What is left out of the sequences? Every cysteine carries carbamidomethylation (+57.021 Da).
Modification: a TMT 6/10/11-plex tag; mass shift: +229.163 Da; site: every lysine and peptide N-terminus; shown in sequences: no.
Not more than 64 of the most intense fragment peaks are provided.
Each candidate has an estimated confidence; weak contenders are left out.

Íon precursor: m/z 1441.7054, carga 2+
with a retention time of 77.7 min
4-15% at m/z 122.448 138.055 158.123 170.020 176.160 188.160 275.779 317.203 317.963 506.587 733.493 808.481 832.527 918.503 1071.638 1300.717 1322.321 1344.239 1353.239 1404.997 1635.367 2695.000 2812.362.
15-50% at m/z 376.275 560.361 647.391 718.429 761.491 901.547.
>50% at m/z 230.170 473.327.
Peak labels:
y1: 376.275
y2: 473.327
y3: 560.361
y4: 647.391
y5: 718.429
y7: 918.503
b1: 317.203
b3: 761.491
b4: 832.527
b5-H3PO4: 901.547
a3: 733.493
intact tag: 230.170
Best match: SSKAS[Phospho]LGS[Phospho]LEGEAEAEASSPK
Match confidence: 0.98
PTMs: phosphorylation on S5 and phosphorylation on S8
Chemical formula: C107[13C]12H201N26[15N]3O48P2
Calculated mass: 2881.3968 Da
Intensity explained: 69%
Bonds covered: 9 of 20
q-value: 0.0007
Source protein: Neuroblast differentiation-associated protein AHNAK (AHNAK, Q09666)
Location: 5745-5765
Species: Homo sapiens
Observed mass: 2881.396 Da
Order not shown by the fragments: S2-K3, S5-E14, A15-E16

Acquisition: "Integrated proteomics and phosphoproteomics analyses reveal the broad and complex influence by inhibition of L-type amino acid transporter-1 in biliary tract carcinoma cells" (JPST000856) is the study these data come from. The biological source of the sample is Homo sapiens. Conditions of this sample: strain: KKU-213; material: biliary tract cancer cells; extract: IMAC phosphopeptide enrichment. The protease used was trypsin. Analysis was carried out on Q Exactive.